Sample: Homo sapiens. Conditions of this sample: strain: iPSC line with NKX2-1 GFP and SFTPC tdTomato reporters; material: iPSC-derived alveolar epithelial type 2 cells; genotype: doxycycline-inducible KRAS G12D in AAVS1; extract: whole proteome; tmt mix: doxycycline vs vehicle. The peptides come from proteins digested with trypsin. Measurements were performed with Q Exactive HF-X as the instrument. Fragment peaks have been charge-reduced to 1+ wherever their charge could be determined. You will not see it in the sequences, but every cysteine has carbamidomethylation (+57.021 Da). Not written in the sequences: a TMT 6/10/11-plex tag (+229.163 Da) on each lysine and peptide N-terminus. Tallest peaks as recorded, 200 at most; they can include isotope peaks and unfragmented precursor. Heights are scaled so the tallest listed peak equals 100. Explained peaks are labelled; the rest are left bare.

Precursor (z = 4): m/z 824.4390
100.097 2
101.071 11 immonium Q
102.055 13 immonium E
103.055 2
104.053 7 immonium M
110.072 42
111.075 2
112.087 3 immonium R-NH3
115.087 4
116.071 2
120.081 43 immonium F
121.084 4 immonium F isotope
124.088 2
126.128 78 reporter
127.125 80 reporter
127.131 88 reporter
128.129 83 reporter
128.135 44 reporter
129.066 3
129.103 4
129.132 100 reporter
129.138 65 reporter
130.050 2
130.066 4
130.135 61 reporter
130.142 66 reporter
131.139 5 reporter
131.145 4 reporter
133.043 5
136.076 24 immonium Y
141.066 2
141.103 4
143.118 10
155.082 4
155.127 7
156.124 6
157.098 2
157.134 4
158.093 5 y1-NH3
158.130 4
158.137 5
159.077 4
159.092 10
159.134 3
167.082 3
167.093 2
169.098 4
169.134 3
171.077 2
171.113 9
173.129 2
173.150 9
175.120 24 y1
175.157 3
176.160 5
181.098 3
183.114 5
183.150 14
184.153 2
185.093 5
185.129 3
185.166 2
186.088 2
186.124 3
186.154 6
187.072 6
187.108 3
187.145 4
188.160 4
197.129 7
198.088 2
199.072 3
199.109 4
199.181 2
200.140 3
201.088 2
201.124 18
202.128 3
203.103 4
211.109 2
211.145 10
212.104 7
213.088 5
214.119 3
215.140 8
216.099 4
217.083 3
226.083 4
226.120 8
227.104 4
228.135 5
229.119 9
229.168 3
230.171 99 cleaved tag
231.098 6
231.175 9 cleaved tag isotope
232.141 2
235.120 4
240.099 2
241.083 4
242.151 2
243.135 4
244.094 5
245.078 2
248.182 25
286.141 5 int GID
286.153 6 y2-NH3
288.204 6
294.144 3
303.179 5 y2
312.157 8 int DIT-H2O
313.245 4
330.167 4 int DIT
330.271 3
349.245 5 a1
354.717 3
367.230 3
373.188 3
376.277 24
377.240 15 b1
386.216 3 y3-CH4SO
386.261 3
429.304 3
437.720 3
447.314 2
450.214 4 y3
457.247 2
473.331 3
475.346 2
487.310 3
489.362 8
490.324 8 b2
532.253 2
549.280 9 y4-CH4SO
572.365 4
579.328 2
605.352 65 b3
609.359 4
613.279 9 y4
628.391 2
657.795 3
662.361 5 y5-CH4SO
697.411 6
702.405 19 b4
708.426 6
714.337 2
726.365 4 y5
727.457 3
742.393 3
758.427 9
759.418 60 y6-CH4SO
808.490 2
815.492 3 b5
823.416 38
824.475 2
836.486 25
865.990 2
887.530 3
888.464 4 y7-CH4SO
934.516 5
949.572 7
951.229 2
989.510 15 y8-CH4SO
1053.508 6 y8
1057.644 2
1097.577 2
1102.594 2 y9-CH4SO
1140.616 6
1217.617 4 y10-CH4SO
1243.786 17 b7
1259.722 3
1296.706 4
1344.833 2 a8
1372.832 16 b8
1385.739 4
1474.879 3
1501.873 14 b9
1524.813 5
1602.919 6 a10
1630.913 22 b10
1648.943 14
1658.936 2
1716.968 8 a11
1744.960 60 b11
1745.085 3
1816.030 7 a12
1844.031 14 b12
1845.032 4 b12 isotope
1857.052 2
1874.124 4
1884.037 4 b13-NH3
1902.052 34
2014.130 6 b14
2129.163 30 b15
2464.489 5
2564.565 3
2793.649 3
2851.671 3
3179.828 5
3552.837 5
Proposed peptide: FIDPLAKEEENVGIDITEPLYM(ox)QR
Certainty: very strong, 99%
Formula: C142[13C]8H238N32[15N]2O46S
Calculated mass: 3293.7259 Da
Error: +0.3 ppm
Explained intensity: 65%
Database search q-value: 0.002
Species: Homo sapiens
Residues the ladder does not order: A6-K7, G13-I14, T17-P19